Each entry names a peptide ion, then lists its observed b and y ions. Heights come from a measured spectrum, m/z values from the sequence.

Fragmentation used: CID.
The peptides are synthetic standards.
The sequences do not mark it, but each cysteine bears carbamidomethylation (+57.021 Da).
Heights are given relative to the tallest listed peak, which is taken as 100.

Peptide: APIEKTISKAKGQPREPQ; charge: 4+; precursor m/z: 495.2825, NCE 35
147.076; 1 y1
169.097; 3 b2
244.129; 1 y2
265.140; 1 y4 2+
270.163; 1 b5 2+
282.181; 1 b3
313.666; 1 y5 2+
313.838; 1 y8 3+
347.210; 1 b10 3+
373.172; 1 y3
377.229; 1 b7 2+
377.696; 1 y6 2+
380.216; 1 y10 3+
389.908; 1 b11 3+
406.206; 1 y7 2+
409.226; 4 y11 3+
411.224; 1 b4
446.921; 1 y12 3+
451.601; 1 b13 3+
470.254; 1 y8 2+
480.604; 5 y13 3+
483.952; 9 b14 3+
484.792; 2 b9 2+
505.773; 2 y9 2+
520.311; 1 b10 2+
523.302; 11 y14 3+
529.273; 1 y4
535.986; 2 b15 3+
539.319; 1 b5
566.316; 22 y15 3+
569.820; 3 y10 2+
579.000; 5 b16 3+
584.358; 2 b11 2+
604.011; 100 y16 3+
611.351; 8 b17 3+
613.336; 12 y11 2+
626.326; 6 y5
636.362; 38 y17 3+
640.366; 1 b6
669.878; 4 y12 2+
676.898; 1 b13 2+
720.402; 7 y13 2+
725.425; 1 b14 2+
753.451; 1 b7
754.384; 1 y6
784.449; 3 y14 2+
811.406; 1 y7
840.483; 1 b8
848.971; 1 y15 2+
867.997; 1 b16 2+
905.513; 1 y16 2+
939.501; 1 y8
968.578; 1 b9
1010.538; 1 y9
1039.615; 1 b10
1224.731; 1 b12

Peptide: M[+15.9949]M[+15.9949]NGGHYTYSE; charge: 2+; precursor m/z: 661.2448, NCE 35
235.092; 32 y2
295.078; 8 b2
330.615; 1 b6 2+
398.156; 22 y3
400.167; 1 y6 2+
409.121; 4 b3
412.147; 3 b7 2+
457.188; 2 y8 2+
462.671; 13 b8 2+
466.142; 6 b4
499.203; 8 y4
514.209; 4 y9 2+
544.202; 30 b9 2+
587.718; 100 b10 2+
587.727; 100 y10 2+
660.223; 1 b6
662.267; 1 y5
799.326; 3 y6
823.286; 23 b7
856.347; 3 y7
913.369; 9 y8
924.334; 40 b8
1027.412; 20 y9
1087.397; 50 b9
1174.429; 6 b10
1174.447; 6 y10

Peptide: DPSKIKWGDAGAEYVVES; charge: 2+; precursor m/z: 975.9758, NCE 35
300.119; 2 b3
334.161; 1 y3
428.214; 3 b4
433.229; 1 y4
514.264; 1 b9 2+
541.298; 7 b5
578.293; 1 b11 2+
596.293; 2 y5
613.812; 1 b12 2+
669.393; 4 b6
678.333; 2 b13 2+
705.830; 2 y13 2+
725.335; 1 y6
759.865; 8 b14 2+
762.372; 1 y14 2+
796.372; 1 y7
809.399; 30 b15 2+
826.420; 9 y15 2+
853.394; 4 y8
855.472; 4 b7
858.933; 37 b16 2+
869.936; 6 y16 2+
912.494; 7 b8
918.462; 100 y17 2+
923.455; 41 b17 2+
924.431; 14 y9
1027.521; 10 b9
1039.458; 1 y10
1096.479; 2 y11
1098.558; 4 b10
1155.579; 2 b11
1226.616; 4 b12
1282.559; 8 y12
1355.659; 5 b13
1410.654; 5 y13
1518.722; 2 b14
1523.738; 2 y14
1617.791; 2 b15
1651.833; 5 y15
1716.859; 1 b16
1738.865; 1 y16

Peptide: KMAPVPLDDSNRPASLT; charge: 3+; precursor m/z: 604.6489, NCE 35
233.150; 2 y2
260.143; 1 b2
264.154; 1 b5 2+
312.681; 2 b6 2+
320.182; 1 y3
331.180; 1 b3
369.223; 1 b7 2+
379.711; 1 y7 2+
391.219; 1 y4
423.227; 1 y8 2+
426.736; 1 b8 2+
428.233; 2 b4
480.741; 1 y9 2+
484.250; 1 b9 2+
488.271; 12 y5
527.301; 18 b5
538.254; 2 y10 2+
584.787; 6 b11 2+
594.796; 1 y11 2+
624.354; 1 b6
643.323; 10 y12 2+
644.373; 3 y6
662.838; 36 b12 2+
692.857; 1 y13 2+
711.364; 2 b13 2+
737.438; 2 b7
741.383; 2 y14 2+
746.882; 21 b14 2+
758.416; 2 y7
776.902; 1 y15 2+
790.398; 38 b15 2+
842.422; 3 y16 2+
845.448; 1 y8
846.941; 100 b16 2+
852.465; 2 b8
960.474; 1 y9
967.492; 2 b9
1054.524; 2 b10
1075.501; 1 y10
1168.567; 1 b11
1188.585; 1 y11
1324.668; 1 b12
1421.721; 1 b13